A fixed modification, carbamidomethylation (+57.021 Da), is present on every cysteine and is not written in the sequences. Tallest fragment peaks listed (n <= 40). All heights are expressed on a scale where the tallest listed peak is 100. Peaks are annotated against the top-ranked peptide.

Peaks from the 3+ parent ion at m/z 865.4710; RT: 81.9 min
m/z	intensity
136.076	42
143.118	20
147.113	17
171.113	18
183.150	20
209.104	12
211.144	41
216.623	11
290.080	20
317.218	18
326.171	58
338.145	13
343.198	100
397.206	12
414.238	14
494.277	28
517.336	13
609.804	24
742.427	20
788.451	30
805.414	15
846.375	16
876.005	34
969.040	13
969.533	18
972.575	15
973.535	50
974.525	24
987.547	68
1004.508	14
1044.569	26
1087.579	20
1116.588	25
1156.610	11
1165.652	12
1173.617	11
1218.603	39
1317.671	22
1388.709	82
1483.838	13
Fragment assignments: 147.113 (y1 +K) | 972.575 (y8) | 1483.838 (y13) | 742.427 (y13++) | 876.005 (y16++ +PAV) | 969.040 (y18++ +GE) | 171.113 (b2 +GL) | 143.118 (a2) | 969.533 (y18++ M+1)
Sequence: GLLSSAEGEPAVPVLSN(+0.98)HRPPQPLK
Chance of being right: 80%
Runners-up: none found
Precursor neutral mass: 2593.391 Da

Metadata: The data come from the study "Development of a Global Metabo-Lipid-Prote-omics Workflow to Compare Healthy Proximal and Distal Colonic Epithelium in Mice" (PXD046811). Sample origin: Mus musculus. Peptides were generated by digestion with trypsin. The measurements used Q Exactive HF-X as the mass spectrometer and HCD for fragmentation.